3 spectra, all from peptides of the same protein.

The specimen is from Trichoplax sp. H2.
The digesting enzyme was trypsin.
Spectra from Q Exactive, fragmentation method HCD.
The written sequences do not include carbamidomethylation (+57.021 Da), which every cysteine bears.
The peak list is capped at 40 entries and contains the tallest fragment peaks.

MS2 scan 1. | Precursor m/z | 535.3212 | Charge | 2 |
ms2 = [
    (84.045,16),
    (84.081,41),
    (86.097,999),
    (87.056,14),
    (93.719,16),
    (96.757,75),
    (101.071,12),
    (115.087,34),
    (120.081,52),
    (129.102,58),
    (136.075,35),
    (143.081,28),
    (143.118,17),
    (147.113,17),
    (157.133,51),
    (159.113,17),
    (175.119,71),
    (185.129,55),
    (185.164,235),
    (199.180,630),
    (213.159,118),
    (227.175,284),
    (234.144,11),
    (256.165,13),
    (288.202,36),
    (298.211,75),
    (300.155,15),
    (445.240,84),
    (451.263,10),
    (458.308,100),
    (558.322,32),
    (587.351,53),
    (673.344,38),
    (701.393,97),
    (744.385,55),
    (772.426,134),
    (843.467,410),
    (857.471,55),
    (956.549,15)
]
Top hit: LLAANEGIIR
Conf.: 99%
Identified fragments: y1 (175.119), y2 (288.202), y4 (458.308), y5 (587.351), y6 (701.393), y7 (772.426), y8 (843.467), y9 (956.549), b2 (227.175), b3 (298.211), a2 (199.180), internal AA-CO (115.087), internal AA (143.081), internal LA-CO (157.133), internal LA (185.129), internal LAA (256.165), internal EGI (300.155), imm. E-H2O (84.045), imm. L/I (86.097), imm. N (87.056)

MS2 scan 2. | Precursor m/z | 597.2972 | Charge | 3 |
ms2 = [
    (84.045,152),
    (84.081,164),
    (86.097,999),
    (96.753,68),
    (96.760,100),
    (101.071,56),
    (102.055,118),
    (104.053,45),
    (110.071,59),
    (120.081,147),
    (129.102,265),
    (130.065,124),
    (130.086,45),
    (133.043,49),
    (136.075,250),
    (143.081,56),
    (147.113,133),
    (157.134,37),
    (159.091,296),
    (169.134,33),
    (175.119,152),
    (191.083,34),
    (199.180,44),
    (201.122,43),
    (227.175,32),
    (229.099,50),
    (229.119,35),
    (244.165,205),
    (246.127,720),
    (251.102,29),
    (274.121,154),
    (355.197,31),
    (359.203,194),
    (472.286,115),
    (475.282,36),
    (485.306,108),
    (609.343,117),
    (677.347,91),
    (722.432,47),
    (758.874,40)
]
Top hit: CLYSMADVQLHLPSR
Conf.: 99%
Identified fragments: y1 (175.119), y3 (359.203), y4 (472.286), y5 (609.343), y6 (722.432), y8 2+ (475.282), y12 2+ (677.347), y13 2+ (758.874), b2 (274.121), a1 (133.043), a2 (246.127), internal YS (251.102), imm. Q-NH3 (84.045), imm. L/I (86.097), imm. Q (101.071), imm. M (104.053), imm. H (110.071), imm. Y (136.075)

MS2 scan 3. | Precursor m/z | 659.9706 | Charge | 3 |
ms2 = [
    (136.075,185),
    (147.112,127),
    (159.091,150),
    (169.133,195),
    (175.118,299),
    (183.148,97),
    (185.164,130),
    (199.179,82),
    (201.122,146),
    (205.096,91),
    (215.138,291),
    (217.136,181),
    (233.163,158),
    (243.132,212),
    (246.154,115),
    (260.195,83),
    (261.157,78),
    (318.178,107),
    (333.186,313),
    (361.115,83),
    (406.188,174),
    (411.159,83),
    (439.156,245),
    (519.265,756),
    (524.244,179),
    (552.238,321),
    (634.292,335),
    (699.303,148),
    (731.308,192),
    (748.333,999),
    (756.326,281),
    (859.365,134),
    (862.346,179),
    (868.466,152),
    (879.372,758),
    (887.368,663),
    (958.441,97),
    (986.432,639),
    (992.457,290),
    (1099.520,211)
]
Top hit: ADDHIFGMVLMNDWSAR
Conf.: 99%
Identified fragments: y1 (175.118), y2 (246.154), y3 (333.186), y4 (519.265), y5 (634.292), y6 (748.333), y7 (879.372), y8 (992.457), b4 (439.156), b5 (552.238), b6 (699.303), b7 (756.326), b8 (887.368), b9 (986.432), b10 (1099.520), y6-NH3 (731.308), y7-NH3 (862.346), a4 (411.159), a5 (524.244), a9 (958.441), internal FG (205.096), internal IF-CO (233.163), internal IF (261.157), internal IFG (318.178), internal MND (361.115), imm. W (159.091)

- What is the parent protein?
  Fumarylacetoacetase (TRIADDRAFT_49733, B3RHY9, Trichoplax adhaerens).

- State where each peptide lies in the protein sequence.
  LLAANEGIIR (88-97), CLYSMADVQLHLPSR (106-120), ADDHIFGMVLMNDWSAR (218-234).

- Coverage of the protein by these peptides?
  That is 42 of 414 residues, so 10%.